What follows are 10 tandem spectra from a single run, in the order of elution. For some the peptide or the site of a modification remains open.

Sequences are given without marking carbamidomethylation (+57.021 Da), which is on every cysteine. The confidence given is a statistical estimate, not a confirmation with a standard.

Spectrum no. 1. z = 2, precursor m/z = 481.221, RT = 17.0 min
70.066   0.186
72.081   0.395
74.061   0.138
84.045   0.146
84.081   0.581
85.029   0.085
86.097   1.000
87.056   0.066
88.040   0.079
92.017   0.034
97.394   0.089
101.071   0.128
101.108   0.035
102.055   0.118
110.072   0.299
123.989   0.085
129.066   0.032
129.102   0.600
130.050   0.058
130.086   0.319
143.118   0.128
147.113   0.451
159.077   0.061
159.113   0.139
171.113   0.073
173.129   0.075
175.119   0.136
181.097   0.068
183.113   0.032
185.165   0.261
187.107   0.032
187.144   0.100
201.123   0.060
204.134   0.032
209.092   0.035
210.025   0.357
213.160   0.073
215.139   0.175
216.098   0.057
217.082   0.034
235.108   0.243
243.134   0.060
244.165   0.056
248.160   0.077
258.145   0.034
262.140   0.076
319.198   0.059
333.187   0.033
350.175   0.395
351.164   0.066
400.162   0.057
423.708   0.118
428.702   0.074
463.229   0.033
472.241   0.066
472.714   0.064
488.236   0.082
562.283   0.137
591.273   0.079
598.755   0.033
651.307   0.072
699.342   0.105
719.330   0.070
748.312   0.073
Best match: DFHNEATK
Probability: 0.85
Lower-ranked matches: something unlisted - 0.15
Mods: none
Explained intensity: 45%
From protein: Piwi-like protein 1 (PLOB_00002431, A0ABN8Q6Q0)
Identified fragments: 129.102 y1-H2O, 84.081 imm K-NH3, 147.113 y1, 350.175 y6++, 130.086 y1-NH3, 110.072 imm H, 235.108 a2, 84.045 imm E-H2O, 74.061 imm T, 562.283 y5, 102.055 imm E, 423.708 y7++, 699.342 y6, 88.040 a1, 248.160 y2, 87.056 imm N, 472.714 p-NH3++, 319.198 y3, 400.162 b3, 101.108 imm K

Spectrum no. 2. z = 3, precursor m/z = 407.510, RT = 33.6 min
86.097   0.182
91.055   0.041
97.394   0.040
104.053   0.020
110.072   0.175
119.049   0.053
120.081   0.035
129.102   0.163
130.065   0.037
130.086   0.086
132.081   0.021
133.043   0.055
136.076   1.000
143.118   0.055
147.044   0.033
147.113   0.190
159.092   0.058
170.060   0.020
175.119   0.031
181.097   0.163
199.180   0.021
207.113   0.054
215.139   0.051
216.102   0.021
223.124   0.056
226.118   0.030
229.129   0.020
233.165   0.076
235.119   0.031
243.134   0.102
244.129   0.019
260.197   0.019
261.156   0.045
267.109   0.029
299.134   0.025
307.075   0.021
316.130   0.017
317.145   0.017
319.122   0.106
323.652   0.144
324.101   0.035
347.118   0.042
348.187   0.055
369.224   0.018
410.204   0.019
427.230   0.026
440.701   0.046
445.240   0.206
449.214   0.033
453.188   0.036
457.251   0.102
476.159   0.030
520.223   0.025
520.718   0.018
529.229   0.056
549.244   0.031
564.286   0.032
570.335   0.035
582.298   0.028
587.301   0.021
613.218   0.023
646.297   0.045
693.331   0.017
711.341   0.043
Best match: unknown

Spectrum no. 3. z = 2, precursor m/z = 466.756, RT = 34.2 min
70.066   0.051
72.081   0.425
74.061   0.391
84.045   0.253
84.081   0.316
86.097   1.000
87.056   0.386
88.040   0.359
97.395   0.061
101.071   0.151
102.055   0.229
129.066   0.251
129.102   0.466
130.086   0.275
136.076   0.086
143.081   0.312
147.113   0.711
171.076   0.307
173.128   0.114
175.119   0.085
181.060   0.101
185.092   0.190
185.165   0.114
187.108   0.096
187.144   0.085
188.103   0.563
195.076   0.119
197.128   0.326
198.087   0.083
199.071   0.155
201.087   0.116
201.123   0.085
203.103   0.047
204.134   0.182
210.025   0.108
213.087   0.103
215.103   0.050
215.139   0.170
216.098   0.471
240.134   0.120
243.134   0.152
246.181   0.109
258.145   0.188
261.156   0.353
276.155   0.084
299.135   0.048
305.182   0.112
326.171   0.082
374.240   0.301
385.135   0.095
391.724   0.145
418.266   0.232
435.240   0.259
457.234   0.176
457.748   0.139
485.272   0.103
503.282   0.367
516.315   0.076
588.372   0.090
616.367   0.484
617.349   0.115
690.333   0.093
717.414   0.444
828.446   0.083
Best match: NTTLELGGK
Probability: 0.99
Lower-ranked matches: nothing close
Mods: none
Explained intensity: 63%
From protein: Aldehyde dehydrogenase domain-containing protein (PLOB_00021531, A0ABN8NKE3)
Identified fragments: 86.097 imm L/I, 147.113 y1, 188.103 a2, 616.367 y6, 216.098 b2, 129.102 y1-H2O, 717.414 y7, 74.061 imm T, 87.056 a1, 503.282 y5, 261.156 y3, 197.128 internal TL-H2O, 84.081 imm K-NH3, 374.240 y4, 130.086 y1-NH3, 84.045 imm E-H2O, 102.055 imm E, 185.092 internal TT-H2O, 204.134 y2, 215.139 internal TL, 199.071 b2-NH3, 243.134 internal LE, 457.748 p-H2O++, 485.272 y5-H2O, 187.108 y2-NH3, 187.144 internal TL-CO, 198.087 b2-H2O, 299.135 b3-H2O, 203.103 internal TT

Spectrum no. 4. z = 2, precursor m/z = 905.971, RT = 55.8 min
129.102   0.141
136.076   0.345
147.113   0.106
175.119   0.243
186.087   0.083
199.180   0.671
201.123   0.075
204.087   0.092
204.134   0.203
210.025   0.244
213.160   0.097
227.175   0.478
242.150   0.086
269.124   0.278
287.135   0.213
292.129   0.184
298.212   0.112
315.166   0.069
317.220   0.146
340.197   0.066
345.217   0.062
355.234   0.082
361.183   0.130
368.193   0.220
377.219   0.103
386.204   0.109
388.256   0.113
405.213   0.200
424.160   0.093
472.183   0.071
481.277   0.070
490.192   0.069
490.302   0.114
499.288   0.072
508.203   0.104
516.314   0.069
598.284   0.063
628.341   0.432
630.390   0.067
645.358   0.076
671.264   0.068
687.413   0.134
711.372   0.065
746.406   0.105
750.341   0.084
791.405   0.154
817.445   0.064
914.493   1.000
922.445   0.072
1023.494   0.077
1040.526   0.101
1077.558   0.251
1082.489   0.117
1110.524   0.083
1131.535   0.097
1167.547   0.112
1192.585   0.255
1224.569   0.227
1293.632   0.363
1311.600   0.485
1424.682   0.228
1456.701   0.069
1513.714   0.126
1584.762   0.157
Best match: no confident match

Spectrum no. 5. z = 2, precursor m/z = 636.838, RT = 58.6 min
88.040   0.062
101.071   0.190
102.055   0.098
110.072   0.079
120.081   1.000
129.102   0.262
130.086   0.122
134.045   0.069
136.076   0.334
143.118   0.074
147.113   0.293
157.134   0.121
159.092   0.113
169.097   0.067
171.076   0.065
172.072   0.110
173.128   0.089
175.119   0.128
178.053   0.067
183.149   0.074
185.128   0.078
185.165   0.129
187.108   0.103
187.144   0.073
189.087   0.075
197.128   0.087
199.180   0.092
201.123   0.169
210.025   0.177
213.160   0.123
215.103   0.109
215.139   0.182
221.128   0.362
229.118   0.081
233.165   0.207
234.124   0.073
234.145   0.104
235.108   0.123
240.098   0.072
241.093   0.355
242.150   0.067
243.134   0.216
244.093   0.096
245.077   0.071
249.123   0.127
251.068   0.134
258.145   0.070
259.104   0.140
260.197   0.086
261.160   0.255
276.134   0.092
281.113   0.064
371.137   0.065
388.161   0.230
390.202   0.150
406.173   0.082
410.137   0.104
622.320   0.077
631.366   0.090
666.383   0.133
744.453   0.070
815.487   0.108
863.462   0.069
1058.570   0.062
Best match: VDNEALLEEIK
Probability: 0.90
Lower-ranked matches: nothing close
Mods: none
Explained intensity: 17%
From protein: UDENN domain-containing protein (PLOB_00033917, A0ABN8P1Q7)
Identified fragments: 147.113 y1, 129.102 y1-H2O, 130.086 y1-NH3, 215.103 b2, 815.487 y7, 187.108 a2, 102.055 imm E, 631.366 y5, 260.197 y2, 744.453 y6, 88.040 imm D, 1058.570 y9

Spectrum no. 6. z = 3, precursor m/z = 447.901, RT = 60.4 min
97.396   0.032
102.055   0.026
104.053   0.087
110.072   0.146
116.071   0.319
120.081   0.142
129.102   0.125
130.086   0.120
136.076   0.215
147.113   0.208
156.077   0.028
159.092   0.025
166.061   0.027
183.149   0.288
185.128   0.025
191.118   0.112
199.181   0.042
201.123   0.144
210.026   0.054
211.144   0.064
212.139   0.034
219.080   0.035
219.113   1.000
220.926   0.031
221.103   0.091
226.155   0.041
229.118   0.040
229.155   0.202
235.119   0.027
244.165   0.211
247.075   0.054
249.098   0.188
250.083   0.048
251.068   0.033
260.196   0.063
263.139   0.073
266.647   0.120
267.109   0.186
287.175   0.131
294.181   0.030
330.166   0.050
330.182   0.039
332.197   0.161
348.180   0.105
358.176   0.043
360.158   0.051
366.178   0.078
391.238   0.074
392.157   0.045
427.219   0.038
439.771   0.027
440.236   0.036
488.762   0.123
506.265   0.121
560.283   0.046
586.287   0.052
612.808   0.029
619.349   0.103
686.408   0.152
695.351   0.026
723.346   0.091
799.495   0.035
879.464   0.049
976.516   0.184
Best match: none found

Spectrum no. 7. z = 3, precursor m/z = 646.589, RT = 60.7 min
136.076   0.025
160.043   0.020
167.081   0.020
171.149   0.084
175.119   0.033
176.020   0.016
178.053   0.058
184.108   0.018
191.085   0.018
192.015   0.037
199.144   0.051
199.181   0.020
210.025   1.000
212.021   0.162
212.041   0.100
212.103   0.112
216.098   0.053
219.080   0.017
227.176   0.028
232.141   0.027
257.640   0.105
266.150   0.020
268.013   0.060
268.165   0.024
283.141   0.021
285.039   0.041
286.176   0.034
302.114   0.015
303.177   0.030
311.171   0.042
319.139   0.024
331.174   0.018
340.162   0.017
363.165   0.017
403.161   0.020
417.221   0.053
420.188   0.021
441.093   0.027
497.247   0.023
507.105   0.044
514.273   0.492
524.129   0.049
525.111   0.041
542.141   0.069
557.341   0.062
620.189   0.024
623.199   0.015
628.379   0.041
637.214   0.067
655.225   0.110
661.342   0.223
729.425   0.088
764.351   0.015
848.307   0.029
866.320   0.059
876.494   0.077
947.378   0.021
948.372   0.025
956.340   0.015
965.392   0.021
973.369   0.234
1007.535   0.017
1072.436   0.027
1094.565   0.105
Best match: no reliable match

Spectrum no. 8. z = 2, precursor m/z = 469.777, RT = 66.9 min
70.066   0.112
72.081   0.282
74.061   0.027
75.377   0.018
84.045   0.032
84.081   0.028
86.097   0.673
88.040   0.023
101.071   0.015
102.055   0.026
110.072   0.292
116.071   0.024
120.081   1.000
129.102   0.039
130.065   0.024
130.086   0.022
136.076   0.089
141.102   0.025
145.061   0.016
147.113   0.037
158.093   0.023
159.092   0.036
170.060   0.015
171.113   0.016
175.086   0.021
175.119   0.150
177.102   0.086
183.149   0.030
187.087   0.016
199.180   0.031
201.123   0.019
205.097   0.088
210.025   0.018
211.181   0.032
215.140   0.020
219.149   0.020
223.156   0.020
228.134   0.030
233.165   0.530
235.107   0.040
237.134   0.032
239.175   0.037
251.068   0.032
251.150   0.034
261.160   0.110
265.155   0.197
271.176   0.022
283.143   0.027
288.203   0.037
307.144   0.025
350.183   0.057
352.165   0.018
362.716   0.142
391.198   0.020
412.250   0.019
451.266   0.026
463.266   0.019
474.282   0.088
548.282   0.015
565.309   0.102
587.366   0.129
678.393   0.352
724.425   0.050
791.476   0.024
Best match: FILNYLR
Probability: 0.90
Lower-ranked matches: nothing close
Mods: none
Explained intensity: 57%
Identified fragments: 120.081 imm F, 86.097 imm L/I, 233.165 a2, 678.393 y5, 175.119 y1, 261.160 b2, 565.309 y4, 136.076 imm Y, 288.203 y2, 228.134 internal LN, 451.266 y3, 791.476 y6, 158.093 y1-NH3, 271.176 y2-NH3, 391.198 internal LNY, 548.282 y4-NH3

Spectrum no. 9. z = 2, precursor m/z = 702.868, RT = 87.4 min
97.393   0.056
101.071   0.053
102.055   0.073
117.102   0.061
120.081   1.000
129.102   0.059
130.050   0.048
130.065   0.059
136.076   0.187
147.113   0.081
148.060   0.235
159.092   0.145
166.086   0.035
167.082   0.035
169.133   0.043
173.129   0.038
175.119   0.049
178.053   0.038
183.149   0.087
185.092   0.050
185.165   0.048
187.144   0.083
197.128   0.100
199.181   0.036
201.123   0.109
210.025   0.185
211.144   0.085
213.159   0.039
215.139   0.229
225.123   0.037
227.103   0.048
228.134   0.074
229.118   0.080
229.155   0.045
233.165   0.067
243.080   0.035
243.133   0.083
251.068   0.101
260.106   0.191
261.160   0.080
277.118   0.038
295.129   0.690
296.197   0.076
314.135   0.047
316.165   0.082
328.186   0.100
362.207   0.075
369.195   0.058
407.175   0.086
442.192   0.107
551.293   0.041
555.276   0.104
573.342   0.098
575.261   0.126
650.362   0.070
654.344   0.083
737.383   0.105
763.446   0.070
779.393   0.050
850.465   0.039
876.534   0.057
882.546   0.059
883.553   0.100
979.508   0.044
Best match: unassigned

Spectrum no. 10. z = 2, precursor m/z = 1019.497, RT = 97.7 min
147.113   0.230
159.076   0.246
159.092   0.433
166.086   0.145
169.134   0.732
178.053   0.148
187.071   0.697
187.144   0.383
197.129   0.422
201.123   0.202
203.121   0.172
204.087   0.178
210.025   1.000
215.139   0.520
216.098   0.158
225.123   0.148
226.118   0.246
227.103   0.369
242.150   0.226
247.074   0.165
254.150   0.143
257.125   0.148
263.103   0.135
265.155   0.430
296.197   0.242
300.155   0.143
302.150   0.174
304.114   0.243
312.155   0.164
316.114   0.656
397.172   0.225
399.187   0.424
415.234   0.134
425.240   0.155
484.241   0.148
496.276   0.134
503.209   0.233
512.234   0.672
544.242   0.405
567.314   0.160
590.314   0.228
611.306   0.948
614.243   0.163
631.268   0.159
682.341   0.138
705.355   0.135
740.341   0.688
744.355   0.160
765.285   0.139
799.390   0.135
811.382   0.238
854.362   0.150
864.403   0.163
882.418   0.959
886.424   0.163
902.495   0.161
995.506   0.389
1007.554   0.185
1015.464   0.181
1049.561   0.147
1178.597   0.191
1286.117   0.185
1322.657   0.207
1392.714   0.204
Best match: not identified

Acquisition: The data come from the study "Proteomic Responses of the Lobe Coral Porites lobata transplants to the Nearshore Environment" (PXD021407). organism=Porites lobata. Reciprocal transplant experiment with lobe coral colonies from a polluted nearshore site and a less polluted offshore site, testing whether the populations are locally adapted. Fragments of three colonies per population were back- or cross-transplanted for 30 days (4 origin-by-site treatments) and the coral host proteome was compared. Sample details: material: coral fragment; extract: host S9 post-mitochondrial protein fraction, tryptic digest. Digestion protease: trypsin. Instrument = Q Exactive; fragmentation = HCD.